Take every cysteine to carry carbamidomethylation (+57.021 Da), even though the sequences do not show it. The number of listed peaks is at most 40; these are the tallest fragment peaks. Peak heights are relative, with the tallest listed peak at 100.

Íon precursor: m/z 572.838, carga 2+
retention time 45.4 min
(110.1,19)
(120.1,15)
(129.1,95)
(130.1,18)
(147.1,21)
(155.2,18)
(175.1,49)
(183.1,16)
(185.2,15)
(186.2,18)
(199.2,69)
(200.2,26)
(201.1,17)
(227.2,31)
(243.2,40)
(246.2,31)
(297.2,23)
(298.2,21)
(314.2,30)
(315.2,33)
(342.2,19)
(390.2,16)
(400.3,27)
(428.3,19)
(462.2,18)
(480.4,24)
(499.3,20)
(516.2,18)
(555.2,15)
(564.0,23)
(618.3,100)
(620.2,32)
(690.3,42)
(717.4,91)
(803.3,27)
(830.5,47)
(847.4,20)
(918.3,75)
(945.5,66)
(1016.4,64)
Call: KADIVGVSSLR (almost certain, 99%)
PTMs: none | Formula: C49H89N15O16 | Intensity explained: 45% | Bond coverage: 7 of 10 | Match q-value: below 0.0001 | Residues the ladder does not order: G6-V7, S8-L10
Annotated peaks: 175.1 y1+, 462.2 y4+, 618.3 y6+, 717.4 y7+, 830.5 y8+, 945.5 y9+, 1016.4 y10+, 315.2 b3+, 428.3 b4+, 342.2 b7++, 183.1 b2-NH3+, 297.2 b3-H2O+, 400.3 a4+, 499.3 a5+, 564.0 precursor-H2O++

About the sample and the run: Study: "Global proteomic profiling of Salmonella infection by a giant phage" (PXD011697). Origin (species): Salmonella phage SPN3US. Protease used: trypsin. Instrument used: Orbitrap Fusion Lumos. MS2 resolution: low (0.5 m/z tolerance).